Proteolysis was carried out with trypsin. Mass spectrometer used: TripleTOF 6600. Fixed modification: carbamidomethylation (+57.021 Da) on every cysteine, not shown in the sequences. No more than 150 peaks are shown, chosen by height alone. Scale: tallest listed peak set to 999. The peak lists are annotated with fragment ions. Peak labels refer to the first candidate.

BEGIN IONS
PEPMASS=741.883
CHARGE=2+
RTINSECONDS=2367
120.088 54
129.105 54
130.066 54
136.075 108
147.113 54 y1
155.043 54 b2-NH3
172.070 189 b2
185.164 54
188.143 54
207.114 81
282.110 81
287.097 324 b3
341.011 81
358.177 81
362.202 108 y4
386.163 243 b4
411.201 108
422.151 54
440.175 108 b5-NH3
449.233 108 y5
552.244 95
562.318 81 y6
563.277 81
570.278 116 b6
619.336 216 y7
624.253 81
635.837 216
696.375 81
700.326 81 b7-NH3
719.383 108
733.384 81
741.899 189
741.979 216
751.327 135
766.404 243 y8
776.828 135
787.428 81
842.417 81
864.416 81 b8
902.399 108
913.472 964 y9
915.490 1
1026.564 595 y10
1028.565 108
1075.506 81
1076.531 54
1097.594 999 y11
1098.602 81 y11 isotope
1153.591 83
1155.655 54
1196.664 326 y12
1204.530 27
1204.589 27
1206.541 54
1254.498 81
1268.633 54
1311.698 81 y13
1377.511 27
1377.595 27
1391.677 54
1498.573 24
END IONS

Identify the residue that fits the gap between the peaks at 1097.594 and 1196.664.
Observed difference: 99.070. Matching residue: valine (V). Residue mass: 99.068.

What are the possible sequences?
NGDVALFFGLSGTGK - 99%

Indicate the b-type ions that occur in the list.
b2, b3, b4, b6 and b8.

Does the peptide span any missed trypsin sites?
Zero missed sites.